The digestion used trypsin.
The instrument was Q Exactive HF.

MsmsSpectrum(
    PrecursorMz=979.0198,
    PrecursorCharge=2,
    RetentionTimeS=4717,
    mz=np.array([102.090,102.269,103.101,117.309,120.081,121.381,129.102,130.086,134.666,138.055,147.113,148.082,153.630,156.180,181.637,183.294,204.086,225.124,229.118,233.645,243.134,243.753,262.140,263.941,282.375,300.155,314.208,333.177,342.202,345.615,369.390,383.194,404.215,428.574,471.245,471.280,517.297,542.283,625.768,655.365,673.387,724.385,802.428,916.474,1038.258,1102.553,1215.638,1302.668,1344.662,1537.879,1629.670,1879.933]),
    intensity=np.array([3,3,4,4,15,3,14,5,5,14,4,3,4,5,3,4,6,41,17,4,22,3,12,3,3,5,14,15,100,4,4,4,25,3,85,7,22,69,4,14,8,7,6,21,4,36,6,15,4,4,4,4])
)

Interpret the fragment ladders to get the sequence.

With a charge of 2+, the precursor at m/z 979.0198 amounts to 1956.025 Da as a neutral molecule.

In the y series, reading runs from the C-terminus and begins at water plus a proton (19.018):
y1 147.113: +128.095 = K
y2 262.140: +115.027 = D
y3 333.177: +71.037 = A
y4 404.215: +71.038 = A
y5 517.297: +113.082 = L/I
y? 673.387: +156.090 = a mass that would fit R, or G + V
y? 802.428: +129.041 = E
y? 916.474: +114.046 = N
y? 1102.553: +186.079 = W
y? 1215.638: +113.085 = L/I
y? 1302.668: +87.030 = S
What remains between the final y ion and the whole peptide (MH+)? 654.36 = a gap, not read here

Starting from a proton (1.007), the b series reads from the N-terminus:
b2 243.134: +242.127 = a mass that would fit E + L/I, or K + N
b3 342.202: +99.068 = V
b4 471.245: +129.043 = E
b5 542.283: +71.038 = A
b6 655.365: +113.082 = L/I

Putting the steps together: [gap 242.127]VEALSLWNE[gap 156.090]LAADK. This is not a full sequence. L is written for L/I.

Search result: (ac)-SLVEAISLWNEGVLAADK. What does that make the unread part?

(ac)-SL accounts for the 242.127 gap (calc. 242.127).
GV accounts for the 156.090 gap (calc. 156.090).
The whole peptide comes to 1956.020 Da, against 1956.025 measured.

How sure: very high
Marked peaks: 147.113: y1, 262.140: y2, 333.177: y3, 404.215: y4, 517.297: y5, 673.387: y7, 802.428: y8, 916.474: y9, 1102.553: y10, 1215.638: y11, 1302.668: y12, 243.134: b2, 342.202: b3, 471.245: b4, 542.283: b5, 655.365: b6, 129.102: y1-H2O, 130.086: y1-NH3, 225.124: b2-H2O, 724.385: b7-H2O, 314.208: a3, 229.118: internal-VE, 300.155: internal-VEA